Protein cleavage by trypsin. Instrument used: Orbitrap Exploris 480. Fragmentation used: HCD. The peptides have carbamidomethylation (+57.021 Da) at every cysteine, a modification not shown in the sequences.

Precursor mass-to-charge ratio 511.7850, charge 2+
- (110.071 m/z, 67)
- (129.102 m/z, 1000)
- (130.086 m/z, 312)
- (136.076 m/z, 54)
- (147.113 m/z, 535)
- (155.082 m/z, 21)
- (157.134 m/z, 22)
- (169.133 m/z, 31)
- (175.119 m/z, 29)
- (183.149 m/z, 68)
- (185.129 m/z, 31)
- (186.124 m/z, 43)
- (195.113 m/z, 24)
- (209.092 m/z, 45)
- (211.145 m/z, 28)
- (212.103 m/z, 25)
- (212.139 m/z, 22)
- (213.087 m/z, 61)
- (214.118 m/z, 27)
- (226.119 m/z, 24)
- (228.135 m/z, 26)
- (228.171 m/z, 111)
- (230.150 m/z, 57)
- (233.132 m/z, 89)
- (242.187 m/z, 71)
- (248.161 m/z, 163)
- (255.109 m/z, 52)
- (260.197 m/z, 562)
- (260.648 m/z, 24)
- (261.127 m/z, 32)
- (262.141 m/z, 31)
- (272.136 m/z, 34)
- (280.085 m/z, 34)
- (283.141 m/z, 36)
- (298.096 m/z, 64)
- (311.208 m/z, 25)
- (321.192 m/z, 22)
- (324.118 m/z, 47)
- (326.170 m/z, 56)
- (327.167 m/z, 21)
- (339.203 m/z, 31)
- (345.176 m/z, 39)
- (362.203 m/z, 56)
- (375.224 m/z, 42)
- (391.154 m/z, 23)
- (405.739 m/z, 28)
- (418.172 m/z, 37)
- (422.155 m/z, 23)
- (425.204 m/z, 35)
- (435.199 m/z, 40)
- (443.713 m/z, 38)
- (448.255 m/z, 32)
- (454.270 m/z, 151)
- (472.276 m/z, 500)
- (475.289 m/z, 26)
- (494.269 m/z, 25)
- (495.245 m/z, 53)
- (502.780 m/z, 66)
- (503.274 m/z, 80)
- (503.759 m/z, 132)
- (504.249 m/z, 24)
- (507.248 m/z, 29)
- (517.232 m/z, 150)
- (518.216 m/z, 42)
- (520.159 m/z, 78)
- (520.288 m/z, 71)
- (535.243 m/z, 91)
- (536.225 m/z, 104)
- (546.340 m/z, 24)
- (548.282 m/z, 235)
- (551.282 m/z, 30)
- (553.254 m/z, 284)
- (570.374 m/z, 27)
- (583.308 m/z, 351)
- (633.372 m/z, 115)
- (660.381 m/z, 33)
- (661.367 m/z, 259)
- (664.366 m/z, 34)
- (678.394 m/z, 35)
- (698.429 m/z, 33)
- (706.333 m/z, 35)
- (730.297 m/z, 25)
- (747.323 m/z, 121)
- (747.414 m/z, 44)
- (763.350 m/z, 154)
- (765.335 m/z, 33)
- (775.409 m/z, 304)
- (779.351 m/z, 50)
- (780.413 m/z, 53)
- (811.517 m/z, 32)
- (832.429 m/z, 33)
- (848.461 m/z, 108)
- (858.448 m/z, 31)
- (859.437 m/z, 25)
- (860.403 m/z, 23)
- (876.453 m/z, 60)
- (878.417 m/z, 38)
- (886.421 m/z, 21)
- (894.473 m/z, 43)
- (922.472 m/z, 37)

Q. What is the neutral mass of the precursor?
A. The neutral mass is 1021.555 Da, from (m/z − 1.00728) × 2.

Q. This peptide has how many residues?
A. It has 8 residues.

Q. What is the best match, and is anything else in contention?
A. DRYIINTK
Estimated probability: 99%

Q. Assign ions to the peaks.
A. 129.102 = y(1)-H2O | 130.086 = y(1)-NH3 | 136.076 = imm. Y | 147.113 = y(1) | 230.150 = y(2)-H2O | 248.161 = y(2) | 255.109 = b(2)-NH3 | 272.136 = b(2) | 345.176 = y(3)-NH3 | 362.203 = y(3) | 418.172 = b(3)-NH3 | 435.199 = b(3) | 454.270 = y(7)++ | 475.289 = y(4) | 502.780 = p-H2O++ | 503.274 = p-NH3++ | 520.288 = a(4) | 546.340 = RYII internal | 548.282 = b(4) | 633.372 = a(5) | 661.367 = b(5) | 747.414 = a(6) | 775.409 = b(6) | 848.461 = a(7) | 858.448 = b(7)-H2O | 859.437 = b(7)-NH3 | 876.453 = b(7)

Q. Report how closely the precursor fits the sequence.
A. From the calculated m/z, 511.7851, an error of -0.2 ppm follows.

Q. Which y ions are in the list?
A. y1, y2, y3, y4 and y7.